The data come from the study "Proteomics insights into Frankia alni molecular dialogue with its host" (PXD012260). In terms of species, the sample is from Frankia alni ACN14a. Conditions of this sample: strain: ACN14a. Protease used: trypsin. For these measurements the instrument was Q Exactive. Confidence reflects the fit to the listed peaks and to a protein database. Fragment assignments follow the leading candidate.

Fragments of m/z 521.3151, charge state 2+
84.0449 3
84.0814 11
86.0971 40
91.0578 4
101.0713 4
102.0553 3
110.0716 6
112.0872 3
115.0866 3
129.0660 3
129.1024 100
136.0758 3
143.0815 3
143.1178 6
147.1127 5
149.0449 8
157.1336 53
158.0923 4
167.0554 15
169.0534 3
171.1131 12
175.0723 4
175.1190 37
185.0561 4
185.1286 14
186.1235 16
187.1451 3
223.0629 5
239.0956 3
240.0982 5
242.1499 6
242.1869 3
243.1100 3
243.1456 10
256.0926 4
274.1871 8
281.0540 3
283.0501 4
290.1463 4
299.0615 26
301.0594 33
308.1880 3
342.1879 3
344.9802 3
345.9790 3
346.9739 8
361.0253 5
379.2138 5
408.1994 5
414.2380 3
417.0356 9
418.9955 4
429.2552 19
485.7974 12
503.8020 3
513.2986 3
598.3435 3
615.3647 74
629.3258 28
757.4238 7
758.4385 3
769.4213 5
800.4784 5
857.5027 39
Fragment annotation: 84.0814 (K-NH3 immonium); 86.0971 (L/I immonium); 112.0872 (R-NH3 immonium); 143.1178 (internal-LG-CO); 157.1336 (a2+); 158.0923 (y1-NH3+); 171.1131 (internal-LG); 175.1190 (y1+); 185.1286 (b2+); 186.1235 (internal-GK); 242.1499 (b3+); 243.1456 (internal-GGK); 274.1871 (y2+); 308.1880 (y5++); 429.2552 (y8++); 485.7974 (y9++); 598.3435 (y5-NH3+); 615.3647 (y5+); 800.4784 (y7+); 857.5027 (y8+)
Peptide: ALGGKPMLVR
Probability: 0.99
Modifications: none
Formula: C46H84N14O11S
Monoisotopic mass: 1040.6165 Da
Intensity explained: 51%
Bonds covered: 6 of 9
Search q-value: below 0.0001
Source protein: 2-C-methyl-D-erythritol 4-phosphate cytidylyltransferase (ispD, Q0RBN7)
Position in protein: 20-29
Species: Frankia alni